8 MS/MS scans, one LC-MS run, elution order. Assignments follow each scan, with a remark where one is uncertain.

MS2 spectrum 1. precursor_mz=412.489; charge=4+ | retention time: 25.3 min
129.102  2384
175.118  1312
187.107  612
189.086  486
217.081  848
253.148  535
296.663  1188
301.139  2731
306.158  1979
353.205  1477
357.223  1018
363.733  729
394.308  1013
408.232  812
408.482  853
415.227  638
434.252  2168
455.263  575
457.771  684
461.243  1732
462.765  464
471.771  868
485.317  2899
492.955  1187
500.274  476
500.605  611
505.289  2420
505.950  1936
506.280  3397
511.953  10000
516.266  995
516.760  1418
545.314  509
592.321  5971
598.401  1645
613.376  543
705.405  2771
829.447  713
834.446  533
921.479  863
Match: ISRIKQSELSAKMR - 99%
Molecular formula: C69H127N23O21S
Bond coverage: 11 of 13
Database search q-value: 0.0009
Interpreted peaks:
129.102  2384 [none]
175.118  1312 [y(1)]
187.107  612 [none]
189.086  486 [int(SE-28)]
217.081  848 [int(SE)]
253.148  535 [y(4)^2+]
296.663  1188 [y(5)^2+]
301.139  2731 [none]
306.158  1979 [y(2)]
353.205  1477 [y(6)^2+]
357.223  1018 [b(3)]
363.733  729 [b(6)^2+]
394.308  1013 [none]
408.232  812 [precursor-17^4+]
408.482  853 [precursor-17^4+ iso1]
415.227  638 [none]
434.252  2168 [y(3)]
455.263  575 [none]
457.771  684 [none]
461.243  1732 [y(8)^2+]
462.765  464 [b(8)-18^2+]
471.771  868 [b(8)^2+]
485.317  2899 [int(SRIK)]
492.955  1187 [none]
500.274  476 [none]
500.605  611 [none]
505.289  2420 [y(4)]
505.950  1936 [none]
506.280  3397 [none]
511.953  10000 [y(13)^3+]
516.266  995 [y(9)-18^2+]
516.760  1418 [y(9)-17^2+]
545.314  509 [none]
592.321  5971 [y(5)]
598.401  1645 [b(5)]
613.376  543 [none]
705.405  2771 [y(6)]
829.447  713 [none]
834.446  533 [y(7)]
921.479  863 [y(8)]

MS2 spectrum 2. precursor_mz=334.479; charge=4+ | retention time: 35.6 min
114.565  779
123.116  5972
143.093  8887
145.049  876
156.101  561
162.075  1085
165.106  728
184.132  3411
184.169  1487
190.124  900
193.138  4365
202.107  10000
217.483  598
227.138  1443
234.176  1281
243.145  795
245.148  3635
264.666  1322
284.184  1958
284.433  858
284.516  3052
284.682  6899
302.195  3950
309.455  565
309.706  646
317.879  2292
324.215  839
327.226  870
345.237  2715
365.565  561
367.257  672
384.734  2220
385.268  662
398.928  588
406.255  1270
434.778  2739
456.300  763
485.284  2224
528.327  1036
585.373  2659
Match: no confident match

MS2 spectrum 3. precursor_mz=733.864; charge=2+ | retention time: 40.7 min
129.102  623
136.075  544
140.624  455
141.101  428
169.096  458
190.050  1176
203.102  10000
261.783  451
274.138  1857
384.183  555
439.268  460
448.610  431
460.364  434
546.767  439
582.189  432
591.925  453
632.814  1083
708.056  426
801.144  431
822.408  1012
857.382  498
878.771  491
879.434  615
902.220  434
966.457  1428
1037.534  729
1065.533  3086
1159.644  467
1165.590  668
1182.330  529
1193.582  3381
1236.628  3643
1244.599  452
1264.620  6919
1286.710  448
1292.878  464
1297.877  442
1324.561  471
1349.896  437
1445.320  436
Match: STNYRSLGSVQAPS - 90%
Molecular formula: C61H99N19O23
Bond coverage: 6 of 13
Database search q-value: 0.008
Interpreted peaks:
129.102  623 [none]
136.075  544 [imm. Y]
140.624  455 [none]
141.101  428 [int(AP-28)]
169.096  458 [int(AP)]
190.050  1176 [none]
203.102  10000 [y(2)]
261.783  451 [none]
274.138  1857 [y(3)]
384.183  555 [y(4)-18]
439.268  460 [none]
448.610  431 [none]
460.364  434 [none]
546.767  439 [none]
582.189  432 [none]
591.925  453 [none]
632.814  1083 [b(12)^2+]
708.056  426 [none]
801.144  431 [none]
822.408  1012 [b(7)]
857.382  498 [none]
878.771  491 [none]
879.434  615 [b(8)]
902.220  434 [none]
966.457  1428 [b(9)]
1037.534  729 [a(10)]
1065.533  3086 [b(10)]
1159.644  467 [none]
1165.590  668 [a(11)]
1182.330  529 [none]
1193.582  3381 [b(11)]
1236.628  3643 [a(12)]
1244.599  452 [none]
1264.620  6919 [b(12)]
1286.710  448 [none]
1292.878  464 [none]
1297.877  442 [none]
1324.561  471 [none]
1349.896  437 [none]
1445.320  436 [none]

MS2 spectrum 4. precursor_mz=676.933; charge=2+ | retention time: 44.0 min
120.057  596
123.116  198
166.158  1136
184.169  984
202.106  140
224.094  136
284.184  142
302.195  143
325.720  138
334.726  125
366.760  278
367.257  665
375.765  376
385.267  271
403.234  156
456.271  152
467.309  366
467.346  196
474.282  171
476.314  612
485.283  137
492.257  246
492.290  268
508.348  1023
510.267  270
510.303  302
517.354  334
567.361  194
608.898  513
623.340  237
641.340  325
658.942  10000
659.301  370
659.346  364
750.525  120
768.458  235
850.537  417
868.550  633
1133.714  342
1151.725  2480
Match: no confident match

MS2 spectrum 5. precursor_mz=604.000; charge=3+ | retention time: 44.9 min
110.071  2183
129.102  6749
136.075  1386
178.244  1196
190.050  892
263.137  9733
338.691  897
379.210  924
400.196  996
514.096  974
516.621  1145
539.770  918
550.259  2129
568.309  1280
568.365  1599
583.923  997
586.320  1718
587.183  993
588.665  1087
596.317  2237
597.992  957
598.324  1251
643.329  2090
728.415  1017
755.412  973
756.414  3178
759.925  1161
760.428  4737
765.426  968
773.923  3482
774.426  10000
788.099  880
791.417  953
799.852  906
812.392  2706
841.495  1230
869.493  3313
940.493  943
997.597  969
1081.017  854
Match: unidentified
Some peaks fit a peptide that may have been co-isolated: SHRYVILKSEPVHPF, 3+, precursor 603.67. Ions: y(2) 263.137, y(3) 400.196, y(5) 596.317, b(5) 643.329, b(6) 756.414, y(7) 812.392, b(7) 869.493, y(8) 940.493, b(8) 997.597

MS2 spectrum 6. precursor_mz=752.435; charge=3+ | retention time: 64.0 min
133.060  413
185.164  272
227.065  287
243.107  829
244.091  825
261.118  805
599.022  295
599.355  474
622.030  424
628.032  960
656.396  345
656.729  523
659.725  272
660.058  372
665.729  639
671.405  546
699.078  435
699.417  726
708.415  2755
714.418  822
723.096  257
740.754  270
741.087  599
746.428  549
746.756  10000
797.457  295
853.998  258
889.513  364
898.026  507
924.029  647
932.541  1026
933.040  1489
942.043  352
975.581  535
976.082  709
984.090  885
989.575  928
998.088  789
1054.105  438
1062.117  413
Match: IVGGRKARPRQFPFLASIQN - 60%
Interpreted peaks:
133.060  413 [y(1)]
185.164  272 [a(2)]
227.065  287 [none]
243.107  829 [y(2)-18]
244.091  825 [y(2)-17]
261.118  805 [y(2)]
599.022  295 [none]
599.355  474 [none]
622.030  424 [none]
628.032  960 [none]
656.396  345 [none]
656.729  523 [none]
659.725  272 [none]
660.058  372 [none]
665.729  639 [none]
671.405  546 [none]
699.078  435 [none]
699.417  726 [none]
708.415  2755 [none]
714.418  822 [none]
723.096  257 [none]
740.754  270 [none]
741.087  599 [none]
746.428  549 [precursor-18^3+]
746.756  10000 [precursor-17^3+]
797.457  295 [b(14)-17^2+]
853.998  258 [b(15)-17^2+]
889.513  364 [none]
898.026  507 [b(16)^2+]
924.029  647 [none]
932.541  1026 [b(17)-18^2+]
933.040  1489 [b(17)-17^2+]
942.043  352 [none]
975.581  535 [none]
976.082  709 [none]
984.090  885 [none]
989.575  928 [b(18)-17^2+]
998.088  789 [b(18)^2+]
1054.105  438 [none]
1062.117  413 [b(19)^2+]

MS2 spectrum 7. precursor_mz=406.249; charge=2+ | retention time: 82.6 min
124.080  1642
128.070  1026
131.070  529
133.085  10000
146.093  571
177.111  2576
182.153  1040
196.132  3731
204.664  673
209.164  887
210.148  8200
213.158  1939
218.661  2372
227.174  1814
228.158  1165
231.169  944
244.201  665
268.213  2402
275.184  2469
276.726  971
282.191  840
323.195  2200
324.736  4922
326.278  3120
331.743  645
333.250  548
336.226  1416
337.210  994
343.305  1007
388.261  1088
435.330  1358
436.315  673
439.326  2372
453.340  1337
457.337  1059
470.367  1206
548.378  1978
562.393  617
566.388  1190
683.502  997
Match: unidentified

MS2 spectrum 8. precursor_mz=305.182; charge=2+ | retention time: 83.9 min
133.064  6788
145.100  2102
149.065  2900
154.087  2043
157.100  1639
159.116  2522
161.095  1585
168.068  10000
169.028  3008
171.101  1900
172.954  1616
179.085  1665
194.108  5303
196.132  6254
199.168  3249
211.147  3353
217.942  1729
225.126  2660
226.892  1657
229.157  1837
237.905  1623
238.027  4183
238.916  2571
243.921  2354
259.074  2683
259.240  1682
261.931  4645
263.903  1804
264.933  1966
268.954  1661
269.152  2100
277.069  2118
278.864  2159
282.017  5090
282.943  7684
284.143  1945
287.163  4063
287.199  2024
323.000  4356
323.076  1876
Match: unidentified

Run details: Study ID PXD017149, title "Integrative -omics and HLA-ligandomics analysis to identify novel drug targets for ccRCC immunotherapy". The analysed material came from Homo sapiens. HLA class I (W6/32) and class II (Tü39, L243) peptide complexes immunoaffinity purified from tissue; peptides analysed by reversed-phase nanoLC-MS/MS on LTQ Orbitrap, five technical replicates per sample; Proteome Discoverer search, unspecific cleavage, 5% FDR. The sample: material: tumor tissue; clinical group: clear cell renal cell carcinoma; extract: HLA class II peptides (Tü39 and L243 immunoprecipitation). Was there a digestion step? No, the peptides were measured without protease treatment. Spectra were recorded on LTQ Orbitrap using HCD fragmentation.